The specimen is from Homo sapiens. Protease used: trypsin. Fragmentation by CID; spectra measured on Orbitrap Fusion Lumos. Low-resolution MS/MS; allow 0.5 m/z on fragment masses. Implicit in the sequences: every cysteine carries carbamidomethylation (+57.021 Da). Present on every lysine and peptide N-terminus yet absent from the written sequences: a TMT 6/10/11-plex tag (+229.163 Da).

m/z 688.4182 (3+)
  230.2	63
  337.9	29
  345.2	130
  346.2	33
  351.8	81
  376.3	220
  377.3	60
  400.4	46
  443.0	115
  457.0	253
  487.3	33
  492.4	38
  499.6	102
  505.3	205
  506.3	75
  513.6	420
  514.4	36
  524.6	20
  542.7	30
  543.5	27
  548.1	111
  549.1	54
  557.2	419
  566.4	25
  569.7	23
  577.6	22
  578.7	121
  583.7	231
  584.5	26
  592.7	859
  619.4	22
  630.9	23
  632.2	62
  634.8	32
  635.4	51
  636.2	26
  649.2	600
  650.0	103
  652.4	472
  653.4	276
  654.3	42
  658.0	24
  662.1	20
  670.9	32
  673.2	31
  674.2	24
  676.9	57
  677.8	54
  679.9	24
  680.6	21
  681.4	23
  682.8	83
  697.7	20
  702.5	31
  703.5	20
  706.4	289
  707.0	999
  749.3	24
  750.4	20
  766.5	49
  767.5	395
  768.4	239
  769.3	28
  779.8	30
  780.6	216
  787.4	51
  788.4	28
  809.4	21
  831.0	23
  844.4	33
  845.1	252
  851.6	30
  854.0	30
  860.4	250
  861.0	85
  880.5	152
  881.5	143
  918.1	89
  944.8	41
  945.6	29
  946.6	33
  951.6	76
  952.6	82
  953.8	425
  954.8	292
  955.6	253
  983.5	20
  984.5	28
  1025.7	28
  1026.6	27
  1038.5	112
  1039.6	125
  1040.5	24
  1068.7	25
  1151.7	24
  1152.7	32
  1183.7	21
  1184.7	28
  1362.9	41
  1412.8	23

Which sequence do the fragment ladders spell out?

The precursor's neutral mass is 2062.233 Da, given m/z 688.4182 and charge 3+.

The y ions, taken from the C-terminus, build up from water plus a proton (19.018):
y1 376.3: +357.3 = K(+229.16)
y2 505.3: +129.0 = E
y3 652.4: +147.1 = F
y4 767.5: +115.1 = D
y5 880.5: +113.0 = L/I
y6 951.6: +71.1 = A
y7 1038.5: +86.9 = S
y8 1151.7: +113.2 = L/I
From the end of the y ladder to the whole peptide (MH+): 911.5 = a stretch of undetermined residues

Take a proton (1.007) as the start and read the b series from the N-terminus:
b1 345.2: +344.2 = D with the terminal +229.16
b2 702.5: +357.3 = K(+229.16)
b ion 1025.7: +323.2 = a gap, perhaps C(+57.02) + Y, or H + W
b ion 1183.7: +158.0 = a gap, perhaps A + S, or G + T

Joining the ladders at b 702.5 and y 1151.7: 210.0 = a gap, perhaps L/I + P

Result: DK(210.0 Da)LSALDFEK, incomplete where a mass is shown. L stands for leucine or isoleucine, which have the same mass.

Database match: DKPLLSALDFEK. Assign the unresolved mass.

PL accounts for the 210.0 gap (calc. 210.137).
Whole peptide: calculated 2062.228 Da, measured 2062.233.

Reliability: very strong, 99%
Fragment annotation: 345.2 b1; 351.8 b2(2+); 376.3 y1; 377.3 y1 isotope; 457.0 b4(2+); 505.3 y2; 506.3 y2 isotope; 513.6 b5(2+); 548.1 b6-H2O(2+); 557.2 b6(2+); 592.7 b7(2+); 635.4 y3-NH3; 649.2 b8(2+); 652.4 y3; 681.4 y10(2+); 682.8 precursor-H2O(3+); 702.5 b2; 706.4 b9(2+); 767.5 y4; 768.4 y4 isotope; 860.4 y11(2+); 880.5 y5; 951.6 y6; 1025.7 b5; 1038.5 y7; 1151.7 y8; 1183.7 b7